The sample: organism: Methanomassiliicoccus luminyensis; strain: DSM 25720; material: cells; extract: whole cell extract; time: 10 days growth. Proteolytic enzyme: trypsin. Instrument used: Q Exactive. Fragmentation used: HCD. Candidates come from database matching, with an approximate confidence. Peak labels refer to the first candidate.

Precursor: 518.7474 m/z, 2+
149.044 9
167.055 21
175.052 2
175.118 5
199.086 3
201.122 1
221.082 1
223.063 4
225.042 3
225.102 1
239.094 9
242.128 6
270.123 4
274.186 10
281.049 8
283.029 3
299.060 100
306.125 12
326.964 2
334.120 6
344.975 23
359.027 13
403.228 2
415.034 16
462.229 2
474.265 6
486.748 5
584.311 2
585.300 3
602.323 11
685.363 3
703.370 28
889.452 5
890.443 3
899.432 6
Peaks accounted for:
- 703.370: y6
- 306.125: a2
- 602.323: y5
- 274.186: y2
- 334.120: b2
- 474.265: y4
- 175.118: y1
- 486.748: precursor-CH4SO^2+
- 889.452: y7
- 270.123: b2-CH4SO
- 685.363: y6-H2O
- 585.300: y5-NH3
- 403.228: y3
- 584.311: y5-H2O
Call: M[+15.9949]WTQAEVR (confidence 0.99)
Calculated monoisotopic mass: 1035.4808 Da; Error: -0.5 ppm; Explained intensity: 30%; Bonds covered: 7 of 7; Protein: Translation initiation factor 5A (eif5a, R9T7M1); Protein positions: 1-8; Neutral mass: 1035.480 Da; Stretches of unproven order: none